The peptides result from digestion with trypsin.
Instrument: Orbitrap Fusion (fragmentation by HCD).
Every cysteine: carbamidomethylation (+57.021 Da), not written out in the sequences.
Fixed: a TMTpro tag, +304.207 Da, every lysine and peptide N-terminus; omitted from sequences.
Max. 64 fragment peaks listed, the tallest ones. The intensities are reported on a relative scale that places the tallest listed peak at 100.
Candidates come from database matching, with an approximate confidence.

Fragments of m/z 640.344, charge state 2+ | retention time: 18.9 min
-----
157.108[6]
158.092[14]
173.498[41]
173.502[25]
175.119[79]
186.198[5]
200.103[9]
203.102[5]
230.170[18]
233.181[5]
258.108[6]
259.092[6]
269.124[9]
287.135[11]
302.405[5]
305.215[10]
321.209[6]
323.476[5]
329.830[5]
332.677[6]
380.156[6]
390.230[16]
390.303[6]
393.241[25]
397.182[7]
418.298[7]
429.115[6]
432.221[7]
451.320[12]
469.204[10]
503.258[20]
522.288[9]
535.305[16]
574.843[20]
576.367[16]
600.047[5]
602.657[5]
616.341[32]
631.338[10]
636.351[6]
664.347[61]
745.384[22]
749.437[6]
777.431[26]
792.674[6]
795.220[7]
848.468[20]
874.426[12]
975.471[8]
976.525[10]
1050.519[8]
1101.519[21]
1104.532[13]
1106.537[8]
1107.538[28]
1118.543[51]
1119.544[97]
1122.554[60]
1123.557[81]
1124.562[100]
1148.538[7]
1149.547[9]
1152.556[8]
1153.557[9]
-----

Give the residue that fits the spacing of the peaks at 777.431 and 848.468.
Peak-to-peak difference 71.037; matches alanine (A), residue mass 71.037.

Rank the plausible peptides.
TEEIAQER
Probability correct: 0.99

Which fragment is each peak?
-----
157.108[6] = y1-H2O
158.092[14] = y1-NH3
173.498[41] = ?
173.502[25] = ?
175.119[79] = y1
186.198[5] = ?
200.103[9] = ?
203.102[5] = ?
230.170[18] = ?
233.181[5] = ?
258.108[6] = ?
259.092[6] = ?
269.124[9] = ?
287.135[11] = y2-NH3
302.405[5] = ?
305.215[10] = tag ion
321.209[6] = ?
323.476[5] = ?
329.830[5] = ?
332.677[6] = ?
380.156[6] = ?
390.230[16] = ?
390.303[6] = ?
393.241[25] = ?
397.182[7] = ?
418.298[7] = ?
429.115[6] = ?
432.221[7] = y3
451.320[12] = ?
469.204[10] = ?
503.258[20] = y4
522.288[9] = ?
535.305[16] = b2
574.843[20] = ?
576.367[16] = ?
600.047[5] = ?
602.657[5] = ?
616.341[32] = y5
631.338[10] = p-H2O^2
636.351[6] = a3
664.347[61] = b3
745.384[22] = y6
749.437[6] = a4
777.431[26] = b4
792.674[6] = ?
795.220[7] = ?
848.468[20] = b5
874.426[12] = y7
975.471[8] = ?
976.525[10] = b6
1050.519[8] = ?
1101.519[21] = ?
1104.532[13] = ?
1106.537[8] = ?
1107.538[28] = ?
1118.543[51] = ?
1119.544[97] = ?
1122.554[60] = ?
1123.557[81] = ?
1124.562[100] = ?
1148.538[7] = ?
1149.547[9] = ?
1152.556[8] = ?
1153.557[9] = ?
-----

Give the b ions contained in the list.
b2, b3, b4, b5 and b6.